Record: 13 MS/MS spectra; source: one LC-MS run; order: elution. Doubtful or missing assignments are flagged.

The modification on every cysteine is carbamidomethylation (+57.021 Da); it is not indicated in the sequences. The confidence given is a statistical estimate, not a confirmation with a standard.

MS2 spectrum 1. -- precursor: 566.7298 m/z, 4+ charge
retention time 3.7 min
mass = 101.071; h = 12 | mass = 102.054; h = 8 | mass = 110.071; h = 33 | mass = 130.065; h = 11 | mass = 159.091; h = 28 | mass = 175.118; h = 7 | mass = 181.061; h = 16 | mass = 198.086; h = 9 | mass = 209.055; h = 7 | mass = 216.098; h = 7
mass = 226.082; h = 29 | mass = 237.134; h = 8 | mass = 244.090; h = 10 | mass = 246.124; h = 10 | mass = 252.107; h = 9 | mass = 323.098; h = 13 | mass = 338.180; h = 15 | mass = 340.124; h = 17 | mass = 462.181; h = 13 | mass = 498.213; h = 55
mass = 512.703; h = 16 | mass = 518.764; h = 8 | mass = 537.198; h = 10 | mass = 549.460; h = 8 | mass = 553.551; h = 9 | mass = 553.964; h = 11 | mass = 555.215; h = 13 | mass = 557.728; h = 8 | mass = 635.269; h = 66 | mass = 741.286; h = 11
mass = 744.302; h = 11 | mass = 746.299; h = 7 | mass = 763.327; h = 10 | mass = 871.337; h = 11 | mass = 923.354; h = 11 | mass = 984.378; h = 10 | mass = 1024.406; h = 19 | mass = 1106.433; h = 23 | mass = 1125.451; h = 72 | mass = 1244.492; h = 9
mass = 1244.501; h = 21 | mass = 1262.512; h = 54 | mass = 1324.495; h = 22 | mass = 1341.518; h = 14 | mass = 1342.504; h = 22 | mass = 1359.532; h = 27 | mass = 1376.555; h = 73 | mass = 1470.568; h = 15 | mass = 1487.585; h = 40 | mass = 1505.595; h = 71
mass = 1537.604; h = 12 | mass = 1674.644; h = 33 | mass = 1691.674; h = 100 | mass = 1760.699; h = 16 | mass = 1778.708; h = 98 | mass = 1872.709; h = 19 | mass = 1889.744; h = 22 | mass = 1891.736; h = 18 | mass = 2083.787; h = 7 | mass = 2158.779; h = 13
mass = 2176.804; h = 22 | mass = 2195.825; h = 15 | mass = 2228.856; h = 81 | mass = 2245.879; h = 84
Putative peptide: QNNESWENHTTCQHCYR
Confidence: firm, 99%
Formula: C91H130N32O33S2
Intensity explained: 67%
Ions assigned: 101.071: a1 | 102.054: E immonium | 110.071: H immonium | 159.091: W immonium | 175.118: y1 | 216.098: internal-NE-CO | 226.082: b2-NH3 | 244.090: internal-NE | 252.107: internal-NH | 338.180: y2 | 340.124: b3-NH3 | 462.181: y6²⁺ | 498.213: y3 | 512.703: y7²⁺ | 555.215: b5-H2O | 635.269: y4 | 741.286: b6-H2O | 744.302: y11-H2O²⁺ | 746.299: y5-NH3 | 763.327: y5 | 923.354: y6 | 984.378: b8-H2O | 1024.406: y7 | 1125.451: y8 | 1244.501: y9-H2O | 1262.512: y9 | 1359.532: y10-NH3 | 1376.555: y10 | 1487.585: y11-H2O | 1505.595: y11 | 1674.644: y12-NH3 | 1691.674: y12 | 1760.699: y13-H2O | 1778.708: y13 | 1889.744: y14-H2O

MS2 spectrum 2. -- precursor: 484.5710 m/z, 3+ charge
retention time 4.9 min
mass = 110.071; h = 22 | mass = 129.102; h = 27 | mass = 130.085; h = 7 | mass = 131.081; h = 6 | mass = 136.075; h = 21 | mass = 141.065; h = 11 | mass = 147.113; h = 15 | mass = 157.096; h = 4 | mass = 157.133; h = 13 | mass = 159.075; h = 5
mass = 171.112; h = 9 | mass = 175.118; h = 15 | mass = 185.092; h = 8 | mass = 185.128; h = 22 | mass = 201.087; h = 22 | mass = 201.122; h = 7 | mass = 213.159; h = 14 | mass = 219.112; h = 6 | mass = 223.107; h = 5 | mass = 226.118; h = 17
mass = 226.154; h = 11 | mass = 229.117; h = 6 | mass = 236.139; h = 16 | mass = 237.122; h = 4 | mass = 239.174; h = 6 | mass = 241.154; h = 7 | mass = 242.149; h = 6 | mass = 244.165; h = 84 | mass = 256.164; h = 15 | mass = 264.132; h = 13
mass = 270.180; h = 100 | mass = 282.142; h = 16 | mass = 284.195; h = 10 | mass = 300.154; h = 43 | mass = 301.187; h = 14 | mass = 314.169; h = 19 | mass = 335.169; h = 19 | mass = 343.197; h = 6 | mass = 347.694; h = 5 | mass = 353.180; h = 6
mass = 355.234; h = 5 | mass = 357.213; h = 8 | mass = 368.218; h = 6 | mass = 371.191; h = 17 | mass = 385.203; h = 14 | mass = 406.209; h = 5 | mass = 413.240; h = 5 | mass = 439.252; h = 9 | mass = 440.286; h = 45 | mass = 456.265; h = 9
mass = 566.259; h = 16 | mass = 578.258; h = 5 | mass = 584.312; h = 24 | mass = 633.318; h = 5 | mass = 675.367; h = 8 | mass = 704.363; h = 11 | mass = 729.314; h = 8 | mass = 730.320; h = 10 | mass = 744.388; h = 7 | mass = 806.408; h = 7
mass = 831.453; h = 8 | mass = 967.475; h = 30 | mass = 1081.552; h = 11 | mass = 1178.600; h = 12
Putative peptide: GTDPSYDSSLKPGK
Confidence: good, 85%
Alternative assignments: another sequence or form, speculative, 15%
Formula: C62H98N16O24
Intensity explained: 14%
Ions assigned: 129.102: y1-H2O | 130.085: y1-NH3 | 131.081: a2 | 136.075: Y immonium | 141.065: b2-H2O | 147.113: y1 | 159.075: b2 | 301.187: y3 | 831.453: y8 | 1081.552: y10 | 1178.600: y11

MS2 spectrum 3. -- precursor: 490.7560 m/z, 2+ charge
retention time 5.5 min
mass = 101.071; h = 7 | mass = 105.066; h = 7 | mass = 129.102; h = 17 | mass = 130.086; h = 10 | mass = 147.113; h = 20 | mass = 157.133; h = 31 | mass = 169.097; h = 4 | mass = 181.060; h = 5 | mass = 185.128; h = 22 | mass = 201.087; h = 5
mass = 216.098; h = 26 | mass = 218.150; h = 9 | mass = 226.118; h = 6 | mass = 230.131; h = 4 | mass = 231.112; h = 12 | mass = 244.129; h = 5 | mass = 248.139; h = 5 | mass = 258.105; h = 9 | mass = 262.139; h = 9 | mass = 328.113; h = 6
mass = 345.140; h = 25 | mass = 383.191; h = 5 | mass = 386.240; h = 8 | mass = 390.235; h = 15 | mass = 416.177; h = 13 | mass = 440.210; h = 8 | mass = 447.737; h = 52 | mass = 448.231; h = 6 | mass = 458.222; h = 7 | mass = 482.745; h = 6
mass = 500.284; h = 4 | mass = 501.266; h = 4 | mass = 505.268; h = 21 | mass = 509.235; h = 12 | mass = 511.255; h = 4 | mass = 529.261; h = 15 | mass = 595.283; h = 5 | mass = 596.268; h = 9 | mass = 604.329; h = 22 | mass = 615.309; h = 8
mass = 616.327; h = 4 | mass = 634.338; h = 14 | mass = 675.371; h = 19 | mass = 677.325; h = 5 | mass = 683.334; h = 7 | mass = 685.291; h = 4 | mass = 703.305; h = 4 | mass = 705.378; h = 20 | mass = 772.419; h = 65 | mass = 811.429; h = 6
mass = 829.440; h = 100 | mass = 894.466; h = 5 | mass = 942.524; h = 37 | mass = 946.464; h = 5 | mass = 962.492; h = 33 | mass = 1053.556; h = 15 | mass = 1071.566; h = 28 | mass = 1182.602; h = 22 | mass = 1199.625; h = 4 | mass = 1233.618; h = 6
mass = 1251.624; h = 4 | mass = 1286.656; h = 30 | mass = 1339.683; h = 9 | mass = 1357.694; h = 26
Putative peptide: unassigned
A peptide near this m/z would explain some peaks: IASQELGPAVDKDK (3+), giving 147.113: y1 | 185.128: b2 | 262.139: y2 | 390.235: y3 | 529.261: b5 | 604.329: y5 | 675.371: y6 | 772.419: y7 | 829.440: y8 | 942.524: y9 | 1071.566: y10 | 1199.625: y11 | 1286.656: y12 | 1357.694: y13

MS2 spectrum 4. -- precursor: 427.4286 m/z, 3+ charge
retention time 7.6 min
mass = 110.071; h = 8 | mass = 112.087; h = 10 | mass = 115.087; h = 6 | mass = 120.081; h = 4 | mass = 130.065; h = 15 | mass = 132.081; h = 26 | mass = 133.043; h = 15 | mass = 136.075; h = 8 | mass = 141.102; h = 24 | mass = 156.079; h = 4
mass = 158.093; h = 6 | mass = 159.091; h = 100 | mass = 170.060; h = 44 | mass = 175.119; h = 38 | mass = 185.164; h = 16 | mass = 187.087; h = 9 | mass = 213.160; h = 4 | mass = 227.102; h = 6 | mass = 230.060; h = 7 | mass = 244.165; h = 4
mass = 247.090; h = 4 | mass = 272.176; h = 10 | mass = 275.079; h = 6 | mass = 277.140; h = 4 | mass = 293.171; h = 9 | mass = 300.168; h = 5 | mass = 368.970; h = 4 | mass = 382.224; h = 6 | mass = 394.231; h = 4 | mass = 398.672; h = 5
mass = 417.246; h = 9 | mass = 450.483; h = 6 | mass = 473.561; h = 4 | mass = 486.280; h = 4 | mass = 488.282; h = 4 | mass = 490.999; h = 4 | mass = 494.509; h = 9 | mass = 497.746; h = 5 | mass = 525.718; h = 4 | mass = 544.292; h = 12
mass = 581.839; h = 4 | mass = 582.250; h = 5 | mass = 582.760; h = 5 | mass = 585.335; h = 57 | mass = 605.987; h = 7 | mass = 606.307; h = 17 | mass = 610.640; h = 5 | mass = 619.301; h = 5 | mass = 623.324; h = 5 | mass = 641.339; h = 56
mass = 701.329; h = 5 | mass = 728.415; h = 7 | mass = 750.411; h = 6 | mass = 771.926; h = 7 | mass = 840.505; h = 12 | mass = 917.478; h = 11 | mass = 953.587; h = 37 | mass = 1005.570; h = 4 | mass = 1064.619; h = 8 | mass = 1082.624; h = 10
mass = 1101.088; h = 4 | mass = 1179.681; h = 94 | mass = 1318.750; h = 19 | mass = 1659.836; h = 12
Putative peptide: no peptide assigned
A peptide near this m/z would explain some peaks: LWCNSHRPELVRPALER (5+), giving 175.119: y1 | 300.168: b2 | 417.246: y3 | 488.282: y4 | 585.335: y5 | 840.505: y7 | 953.587: y8 | 1179.681: y10

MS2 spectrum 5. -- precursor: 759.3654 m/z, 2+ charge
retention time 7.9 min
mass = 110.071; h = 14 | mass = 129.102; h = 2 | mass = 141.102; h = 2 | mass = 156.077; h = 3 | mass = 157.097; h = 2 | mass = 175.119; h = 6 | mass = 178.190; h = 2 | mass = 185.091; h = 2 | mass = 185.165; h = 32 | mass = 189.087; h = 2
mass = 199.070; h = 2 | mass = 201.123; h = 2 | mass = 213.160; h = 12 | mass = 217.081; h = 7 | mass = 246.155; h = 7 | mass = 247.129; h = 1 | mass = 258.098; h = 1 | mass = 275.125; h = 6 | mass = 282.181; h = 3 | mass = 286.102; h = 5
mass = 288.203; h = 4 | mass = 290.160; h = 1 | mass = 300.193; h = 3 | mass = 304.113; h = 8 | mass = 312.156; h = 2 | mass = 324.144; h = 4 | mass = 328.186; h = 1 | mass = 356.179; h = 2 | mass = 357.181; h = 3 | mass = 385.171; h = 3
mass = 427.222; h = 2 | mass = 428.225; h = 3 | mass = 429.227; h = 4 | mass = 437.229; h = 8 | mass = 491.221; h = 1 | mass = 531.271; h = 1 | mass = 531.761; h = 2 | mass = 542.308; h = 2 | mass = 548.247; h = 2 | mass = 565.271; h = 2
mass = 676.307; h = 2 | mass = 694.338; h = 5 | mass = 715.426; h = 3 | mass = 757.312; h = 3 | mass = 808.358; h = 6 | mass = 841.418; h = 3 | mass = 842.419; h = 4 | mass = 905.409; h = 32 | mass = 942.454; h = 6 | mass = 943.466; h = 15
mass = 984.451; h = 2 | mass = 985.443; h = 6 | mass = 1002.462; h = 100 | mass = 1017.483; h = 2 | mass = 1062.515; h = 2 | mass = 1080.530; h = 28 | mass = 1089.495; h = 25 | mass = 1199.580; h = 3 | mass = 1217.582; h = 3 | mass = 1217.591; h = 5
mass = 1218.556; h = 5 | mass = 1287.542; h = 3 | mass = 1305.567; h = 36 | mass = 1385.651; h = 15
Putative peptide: unknown

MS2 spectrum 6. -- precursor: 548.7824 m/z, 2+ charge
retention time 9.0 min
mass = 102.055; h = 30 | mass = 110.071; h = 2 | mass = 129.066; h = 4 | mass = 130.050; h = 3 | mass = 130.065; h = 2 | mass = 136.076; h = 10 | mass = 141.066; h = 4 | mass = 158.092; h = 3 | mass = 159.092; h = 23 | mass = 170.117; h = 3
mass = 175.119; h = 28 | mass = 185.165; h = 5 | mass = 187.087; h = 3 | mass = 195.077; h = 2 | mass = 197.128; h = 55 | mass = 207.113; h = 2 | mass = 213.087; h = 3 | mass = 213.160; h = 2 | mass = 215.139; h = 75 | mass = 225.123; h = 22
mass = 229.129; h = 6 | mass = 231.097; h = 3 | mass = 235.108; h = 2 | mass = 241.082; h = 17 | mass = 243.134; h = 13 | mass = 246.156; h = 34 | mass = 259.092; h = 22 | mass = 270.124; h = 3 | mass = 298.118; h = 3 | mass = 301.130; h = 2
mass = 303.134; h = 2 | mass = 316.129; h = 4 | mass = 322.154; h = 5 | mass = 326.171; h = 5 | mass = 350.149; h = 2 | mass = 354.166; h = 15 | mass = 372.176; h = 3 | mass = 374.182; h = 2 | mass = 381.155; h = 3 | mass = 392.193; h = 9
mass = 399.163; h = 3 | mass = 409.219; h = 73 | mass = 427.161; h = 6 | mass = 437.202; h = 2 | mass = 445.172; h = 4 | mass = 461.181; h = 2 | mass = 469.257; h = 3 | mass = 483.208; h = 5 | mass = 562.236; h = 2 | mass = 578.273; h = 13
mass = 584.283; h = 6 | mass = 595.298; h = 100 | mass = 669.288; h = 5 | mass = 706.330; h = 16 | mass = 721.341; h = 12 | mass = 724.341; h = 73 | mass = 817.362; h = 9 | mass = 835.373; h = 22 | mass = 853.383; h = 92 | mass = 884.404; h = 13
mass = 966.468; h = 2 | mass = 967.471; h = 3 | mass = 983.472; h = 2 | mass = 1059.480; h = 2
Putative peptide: LVYHDFFR
Confidence: good, 90%
Formula: C54H73N13O12
Intensity explained: 9%
Ions assigned: 110.071: H immonium | 136.076: Y immonium | 158.092: y1-NH3 | 175.119: y1 | 185.165: a2 | 213.160: b2 | 469.257: y3 | 584.283: y4 | 721.341: y5 | 884.404: y6 | 983.472: y7

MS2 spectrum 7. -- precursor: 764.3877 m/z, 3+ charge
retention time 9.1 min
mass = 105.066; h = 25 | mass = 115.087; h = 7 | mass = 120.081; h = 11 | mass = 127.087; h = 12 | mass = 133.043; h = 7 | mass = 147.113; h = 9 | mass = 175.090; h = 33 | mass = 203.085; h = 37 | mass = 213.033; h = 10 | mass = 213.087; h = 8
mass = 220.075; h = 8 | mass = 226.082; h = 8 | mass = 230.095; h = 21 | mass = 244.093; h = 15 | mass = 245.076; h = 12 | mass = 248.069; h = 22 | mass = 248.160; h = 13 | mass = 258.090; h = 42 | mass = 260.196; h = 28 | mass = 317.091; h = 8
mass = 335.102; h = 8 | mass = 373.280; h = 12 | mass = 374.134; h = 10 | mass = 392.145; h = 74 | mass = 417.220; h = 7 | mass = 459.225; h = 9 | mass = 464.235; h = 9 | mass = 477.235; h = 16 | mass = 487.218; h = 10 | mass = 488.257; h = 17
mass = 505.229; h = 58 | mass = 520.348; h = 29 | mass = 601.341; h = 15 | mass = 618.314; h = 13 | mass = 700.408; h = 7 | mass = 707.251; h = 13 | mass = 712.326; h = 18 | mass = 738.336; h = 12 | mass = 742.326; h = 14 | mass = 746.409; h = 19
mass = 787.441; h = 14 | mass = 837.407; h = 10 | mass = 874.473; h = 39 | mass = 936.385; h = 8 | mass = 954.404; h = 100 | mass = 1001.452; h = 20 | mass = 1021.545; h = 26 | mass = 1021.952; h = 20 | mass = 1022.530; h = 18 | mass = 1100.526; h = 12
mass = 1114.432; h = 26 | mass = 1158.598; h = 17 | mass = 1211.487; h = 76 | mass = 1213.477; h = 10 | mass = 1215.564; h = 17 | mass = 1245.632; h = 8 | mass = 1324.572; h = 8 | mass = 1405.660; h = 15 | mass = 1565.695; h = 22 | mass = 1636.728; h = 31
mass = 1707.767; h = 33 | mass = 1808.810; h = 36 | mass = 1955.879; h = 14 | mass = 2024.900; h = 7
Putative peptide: NQEHHNALGVILQVSSNSTSR
Confidence: tentative, 60%
Alternative assignments: another sequence or form, tentative, 40%
Ions assigned: 226.082: b2-NH3 | 738.336: y7 | 837.407: y8 | 1001.452: b9 | 1100.526: b10

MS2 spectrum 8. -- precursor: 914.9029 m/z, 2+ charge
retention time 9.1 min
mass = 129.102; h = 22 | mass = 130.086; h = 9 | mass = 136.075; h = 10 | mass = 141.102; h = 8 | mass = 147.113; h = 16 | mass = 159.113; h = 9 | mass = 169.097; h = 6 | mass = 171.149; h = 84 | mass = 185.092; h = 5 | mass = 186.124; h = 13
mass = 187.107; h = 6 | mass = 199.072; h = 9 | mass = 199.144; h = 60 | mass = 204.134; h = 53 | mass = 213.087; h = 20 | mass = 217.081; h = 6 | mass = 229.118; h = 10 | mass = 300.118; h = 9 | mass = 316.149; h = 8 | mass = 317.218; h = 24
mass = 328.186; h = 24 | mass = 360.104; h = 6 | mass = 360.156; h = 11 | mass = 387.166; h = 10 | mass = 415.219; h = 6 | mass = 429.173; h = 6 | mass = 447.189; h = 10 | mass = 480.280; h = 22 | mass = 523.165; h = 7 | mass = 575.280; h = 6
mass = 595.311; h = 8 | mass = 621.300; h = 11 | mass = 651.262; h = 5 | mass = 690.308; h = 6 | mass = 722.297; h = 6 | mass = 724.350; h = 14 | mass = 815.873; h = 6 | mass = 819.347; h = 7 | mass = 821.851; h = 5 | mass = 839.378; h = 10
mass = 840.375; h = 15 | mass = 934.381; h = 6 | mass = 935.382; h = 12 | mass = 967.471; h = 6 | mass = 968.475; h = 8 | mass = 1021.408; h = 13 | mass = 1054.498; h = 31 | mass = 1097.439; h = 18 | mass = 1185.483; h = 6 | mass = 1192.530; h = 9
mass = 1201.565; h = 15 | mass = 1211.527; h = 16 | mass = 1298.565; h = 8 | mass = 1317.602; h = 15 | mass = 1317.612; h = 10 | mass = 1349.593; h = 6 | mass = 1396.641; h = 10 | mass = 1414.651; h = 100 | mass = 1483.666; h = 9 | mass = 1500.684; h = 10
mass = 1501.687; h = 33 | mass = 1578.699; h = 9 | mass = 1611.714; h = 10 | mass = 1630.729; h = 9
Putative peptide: unassigned

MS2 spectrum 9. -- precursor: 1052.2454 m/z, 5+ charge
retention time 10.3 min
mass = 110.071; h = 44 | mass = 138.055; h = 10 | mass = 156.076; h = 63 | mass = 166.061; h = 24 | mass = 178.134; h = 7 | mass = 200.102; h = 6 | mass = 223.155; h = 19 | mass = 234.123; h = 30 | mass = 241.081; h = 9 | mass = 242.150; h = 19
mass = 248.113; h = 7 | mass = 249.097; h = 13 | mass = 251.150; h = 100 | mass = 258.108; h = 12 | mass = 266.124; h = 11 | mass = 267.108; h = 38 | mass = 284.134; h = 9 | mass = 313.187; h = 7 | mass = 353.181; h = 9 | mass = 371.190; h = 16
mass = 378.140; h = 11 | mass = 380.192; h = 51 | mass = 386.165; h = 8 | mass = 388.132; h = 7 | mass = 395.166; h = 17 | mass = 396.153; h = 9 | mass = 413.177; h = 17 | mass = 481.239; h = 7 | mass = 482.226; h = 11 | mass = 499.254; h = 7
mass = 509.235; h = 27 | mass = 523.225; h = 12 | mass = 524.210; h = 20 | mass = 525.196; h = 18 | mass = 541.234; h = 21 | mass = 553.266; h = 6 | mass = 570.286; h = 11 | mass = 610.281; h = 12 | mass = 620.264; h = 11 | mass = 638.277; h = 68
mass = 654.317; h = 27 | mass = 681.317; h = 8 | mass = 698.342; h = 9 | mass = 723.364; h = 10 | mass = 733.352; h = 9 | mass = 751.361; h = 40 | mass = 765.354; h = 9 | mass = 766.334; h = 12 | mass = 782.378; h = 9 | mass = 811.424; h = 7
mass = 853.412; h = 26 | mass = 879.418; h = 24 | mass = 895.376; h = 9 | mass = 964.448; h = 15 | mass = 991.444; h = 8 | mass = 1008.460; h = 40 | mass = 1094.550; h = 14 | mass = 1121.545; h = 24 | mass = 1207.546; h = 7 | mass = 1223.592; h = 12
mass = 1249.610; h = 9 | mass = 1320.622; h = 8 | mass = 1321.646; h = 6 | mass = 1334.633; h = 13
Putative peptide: unidentified

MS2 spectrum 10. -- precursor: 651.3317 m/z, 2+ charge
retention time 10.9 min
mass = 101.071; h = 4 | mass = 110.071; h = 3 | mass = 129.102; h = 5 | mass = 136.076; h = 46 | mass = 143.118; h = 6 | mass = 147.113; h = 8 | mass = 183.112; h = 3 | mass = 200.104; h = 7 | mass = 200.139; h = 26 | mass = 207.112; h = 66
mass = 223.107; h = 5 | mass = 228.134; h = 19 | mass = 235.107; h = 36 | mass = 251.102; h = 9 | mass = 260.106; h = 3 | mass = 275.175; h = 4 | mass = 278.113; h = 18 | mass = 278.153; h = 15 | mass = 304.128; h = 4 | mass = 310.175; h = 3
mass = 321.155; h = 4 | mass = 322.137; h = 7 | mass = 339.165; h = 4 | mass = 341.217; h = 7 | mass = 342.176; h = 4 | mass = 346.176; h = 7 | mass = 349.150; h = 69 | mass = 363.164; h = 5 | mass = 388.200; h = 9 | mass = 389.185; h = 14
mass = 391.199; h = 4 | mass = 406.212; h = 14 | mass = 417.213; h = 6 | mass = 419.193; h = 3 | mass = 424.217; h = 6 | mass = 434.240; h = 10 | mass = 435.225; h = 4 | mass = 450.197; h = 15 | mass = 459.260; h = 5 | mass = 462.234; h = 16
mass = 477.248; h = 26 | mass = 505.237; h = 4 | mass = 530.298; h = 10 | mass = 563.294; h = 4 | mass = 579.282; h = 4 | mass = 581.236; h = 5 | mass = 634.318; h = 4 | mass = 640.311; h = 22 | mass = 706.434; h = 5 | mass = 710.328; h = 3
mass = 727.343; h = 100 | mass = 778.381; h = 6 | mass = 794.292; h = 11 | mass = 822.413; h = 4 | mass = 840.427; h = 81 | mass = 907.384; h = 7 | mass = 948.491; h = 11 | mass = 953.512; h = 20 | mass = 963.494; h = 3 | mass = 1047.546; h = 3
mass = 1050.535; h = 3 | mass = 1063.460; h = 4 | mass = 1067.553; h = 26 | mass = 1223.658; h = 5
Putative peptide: no peptide assigned

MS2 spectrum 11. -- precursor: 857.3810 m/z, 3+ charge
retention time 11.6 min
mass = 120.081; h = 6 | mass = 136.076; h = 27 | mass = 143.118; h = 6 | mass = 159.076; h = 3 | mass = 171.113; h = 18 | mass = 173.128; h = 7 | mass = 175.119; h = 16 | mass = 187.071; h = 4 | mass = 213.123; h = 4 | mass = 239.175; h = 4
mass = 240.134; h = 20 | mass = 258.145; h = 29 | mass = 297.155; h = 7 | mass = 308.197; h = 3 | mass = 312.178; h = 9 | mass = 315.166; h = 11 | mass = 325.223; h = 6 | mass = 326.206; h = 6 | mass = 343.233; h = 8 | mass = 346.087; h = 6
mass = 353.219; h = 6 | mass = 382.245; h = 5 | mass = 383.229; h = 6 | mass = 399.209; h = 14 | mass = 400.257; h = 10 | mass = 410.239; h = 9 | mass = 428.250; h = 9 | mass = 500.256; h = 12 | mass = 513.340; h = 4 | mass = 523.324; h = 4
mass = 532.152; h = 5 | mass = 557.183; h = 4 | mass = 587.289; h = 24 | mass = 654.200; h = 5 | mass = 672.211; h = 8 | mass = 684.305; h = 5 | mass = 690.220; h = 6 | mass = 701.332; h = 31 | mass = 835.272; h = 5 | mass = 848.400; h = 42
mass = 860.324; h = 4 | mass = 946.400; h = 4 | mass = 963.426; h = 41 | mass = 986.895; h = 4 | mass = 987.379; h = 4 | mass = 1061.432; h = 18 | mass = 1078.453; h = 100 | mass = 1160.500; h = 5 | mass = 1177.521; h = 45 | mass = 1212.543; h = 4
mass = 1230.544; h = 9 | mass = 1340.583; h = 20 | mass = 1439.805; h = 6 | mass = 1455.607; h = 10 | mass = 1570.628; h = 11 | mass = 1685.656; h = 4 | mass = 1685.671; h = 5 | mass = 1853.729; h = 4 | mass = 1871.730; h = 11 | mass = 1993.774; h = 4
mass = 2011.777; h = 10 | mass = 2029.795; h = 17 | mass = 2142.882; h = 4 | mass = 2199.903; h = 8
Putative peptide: IGSLGLGTGEDDDYVDDFNSTSHR
Confidence: firm, 99%
Formula: C107H160N30O44
Intensity explained: 85%
Ions assigned: 120.081: F immonium | 136.076: Y immonium | 143.118: a2 | 159.076: internal-GT | 171.113: b2 | 175.119: y1 | 187.071: internal-GE | 240.134: b3-H2O | 258.145: b3 | 312.178: y2 | 315.166: internal-GSLG | 346.087: internal-DDD | 353.219: b4-H2O | 399.209: y3 | 400.257: a5 | 410.239: b5-H2O | 428.250: b5 | 500.256: y4 | 523.324: b6-H2O | 587.289: y5 | 684.305: y6-NH3 | 701.332: y6 | 848.400: y7 | 946.400: y8-NH3 | 963.426: y8 | 986.895: y17²⁺ | 1061.432: y9-NH3 | 1078.453: y9 | 1160.500: y10-NH3 | 1177.521: y10 | 1212.543: b13-H2O | 1230.544: b13 | 1340.583: y11 | 1455.607: y12 | 1570.628: y13 | 1685.671: y14 | 1853.729: y16-H2O | 1871.730: y16 | 2011.777: y18-H2O | 2029.795: y18 | 2142.882: y19 | 2199.903: y20

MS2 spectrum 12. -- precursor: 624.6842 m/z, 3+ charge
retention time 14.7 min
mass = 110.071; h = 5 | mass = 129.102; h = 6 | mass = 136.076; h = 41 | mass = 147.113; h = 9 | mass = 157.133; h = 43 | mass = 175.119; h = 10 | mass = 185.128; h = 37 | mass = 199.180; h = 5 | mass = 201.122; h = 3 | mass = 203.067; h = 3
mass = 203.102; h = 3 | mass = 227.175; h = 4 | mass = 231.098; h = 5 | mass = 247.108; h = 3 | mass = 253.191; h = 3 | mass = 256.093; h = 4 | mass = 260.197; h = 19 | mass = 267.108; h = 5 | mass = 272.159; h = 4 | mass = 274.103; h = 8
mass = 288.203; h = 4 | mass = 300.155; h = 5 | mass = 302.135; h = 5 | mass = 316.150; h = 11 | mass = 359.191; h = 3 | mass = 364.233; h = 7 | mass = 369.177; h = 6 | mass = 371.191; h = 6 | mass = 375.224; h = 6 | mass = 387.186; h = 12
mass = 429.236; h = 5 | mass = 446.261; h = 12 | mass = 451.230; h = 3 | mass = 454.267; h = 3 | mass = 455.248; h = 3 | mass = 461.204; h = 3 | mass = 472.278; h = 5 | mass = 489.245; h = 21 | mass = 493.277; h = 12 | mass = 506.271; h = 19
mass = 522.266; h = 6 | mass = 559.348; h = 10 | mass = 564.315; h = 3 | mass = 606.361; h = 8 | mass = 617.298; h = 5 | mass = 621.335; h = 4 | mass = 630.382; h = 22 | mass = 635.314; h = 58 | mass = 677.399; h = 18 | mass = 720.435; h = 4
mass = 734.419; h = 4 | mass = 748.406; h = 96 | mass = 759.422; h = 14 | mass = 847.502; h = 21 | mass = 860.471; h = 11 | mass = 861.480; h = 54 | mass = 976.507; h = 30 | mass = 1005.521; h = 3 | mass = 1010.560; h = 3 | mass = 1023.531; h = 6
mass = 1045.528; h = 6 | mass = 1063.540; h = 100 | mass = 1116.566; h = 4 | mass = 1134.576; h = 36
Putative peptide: unidentified

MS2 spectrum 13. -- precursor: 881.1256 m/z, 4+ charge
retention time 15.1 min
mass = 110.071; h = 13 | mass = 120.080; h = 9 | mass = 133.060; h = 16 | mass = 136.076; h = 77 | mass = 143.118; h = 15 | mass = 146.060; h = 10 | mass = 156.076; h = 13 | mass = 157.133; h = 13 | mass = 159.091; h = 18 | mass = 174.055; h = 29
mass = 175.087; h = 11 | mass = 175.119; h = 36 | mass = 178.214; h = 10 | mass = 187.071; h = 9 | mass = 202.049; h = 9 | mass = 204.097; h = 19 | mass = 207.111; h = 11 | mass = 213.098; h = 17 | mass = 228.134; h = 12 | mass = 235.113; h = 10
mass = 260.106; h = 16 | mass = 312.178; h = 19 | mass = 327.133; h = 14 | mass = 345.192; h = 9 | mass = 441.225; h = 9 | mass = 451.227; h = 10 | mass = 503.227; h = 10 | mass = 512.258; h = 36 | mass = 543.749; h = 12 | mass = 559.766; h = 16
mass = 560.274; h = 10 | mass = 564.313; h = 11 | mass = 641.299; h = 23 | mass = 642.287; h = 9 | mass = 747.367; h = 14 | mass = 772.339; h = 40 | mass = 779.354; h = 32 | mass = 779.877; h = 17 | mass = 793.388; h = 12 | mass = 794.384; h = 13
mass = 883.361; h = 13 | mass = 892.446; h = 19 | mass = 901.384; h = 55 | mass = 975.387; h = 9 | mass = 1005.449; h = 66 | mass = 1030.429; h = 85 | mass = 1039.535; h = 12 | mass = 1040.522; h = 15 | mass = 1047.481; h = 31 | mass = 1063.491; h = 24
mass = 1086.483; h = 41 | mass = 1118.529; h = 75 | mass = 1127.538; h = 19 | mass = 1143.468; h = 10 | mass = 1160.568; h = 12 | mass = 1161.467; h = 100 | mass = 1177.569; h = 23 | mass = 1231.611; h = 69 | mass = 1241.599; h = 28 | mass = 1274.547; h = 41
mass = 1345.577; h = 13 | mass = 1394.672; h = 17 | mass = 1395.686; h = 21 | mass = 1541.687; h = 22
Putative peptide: unassigned

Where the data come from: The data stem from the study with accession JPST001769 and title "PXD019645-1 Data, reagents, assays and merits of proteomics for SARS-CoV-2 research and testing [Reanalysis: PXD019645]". Cleaved with trypsin. Run on Orbitrap Fusion Lumos.